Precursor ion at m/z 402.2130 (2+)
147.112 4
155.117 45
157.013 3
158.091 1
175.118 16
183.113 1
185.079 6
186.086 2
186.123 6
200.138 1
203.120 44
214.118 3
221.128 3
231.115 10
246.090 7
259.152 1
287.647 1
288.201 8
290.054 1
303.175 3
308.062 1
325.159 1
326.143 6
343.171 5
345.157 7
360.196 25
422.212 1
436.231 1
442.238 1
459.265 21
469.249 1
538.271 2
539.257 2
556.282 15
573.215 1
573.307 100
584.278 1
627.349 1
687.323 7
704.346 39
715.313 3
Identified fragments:
- 175.118: y_1 +R
- 303.175: y_2 +Q
- 360.196: y_3 +G
- 459.265: y_4 +V
- 573.307: y_5 +N
- 704.346: y_6 +M
- 231.115: b_2 +VM
- 345.157: b_3 +N
- 158.091: y_1-NH3
- 343.171: y_3-NH3
- 442.238: y_4-NH3
- 556.282: y_5-NH3
- 687.323: y_6-NH3
- 203.120: a_2
- 186.086: int(GQ)
- 186.123: int(NV-CO)
- 214.118: int(NV)
- 246.090: int(MN)
Match: VMNVGQR (0.99)
Chemical formula: C32H58N12O10S | Calculated mass: 802.4120 Da | Precursor error: -0.6 ppm | Matched intensity: 76% | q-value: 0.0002 | Source protein: 6-phosphofructo-2-kinase/fructose-2,6-bisphosphatase 2 (Pfkfb2, Q9JJH5) | Observed mass: 802.411 Da | Order taken from the database: none

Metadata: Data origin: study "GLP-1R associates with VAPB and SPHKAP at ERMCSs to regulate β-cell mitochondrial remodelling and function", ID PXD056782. Sample source (organism): Rattus norvegicus. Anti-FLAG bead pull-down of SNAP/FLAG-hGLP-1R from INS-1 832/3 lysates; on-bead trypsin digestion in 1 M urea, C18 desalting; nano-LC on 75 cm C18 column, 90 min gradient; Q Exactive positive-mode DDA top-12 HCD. Sample conditions: material: beta cell line (insulinoma cells); extract: anti-FLAG co-immunoprecipitate, on-bead tryptic digest. Enzymatic digestion was performed using trypsin. Spectra were acquired by HCD fragmentation; the instrument was Q Exactive.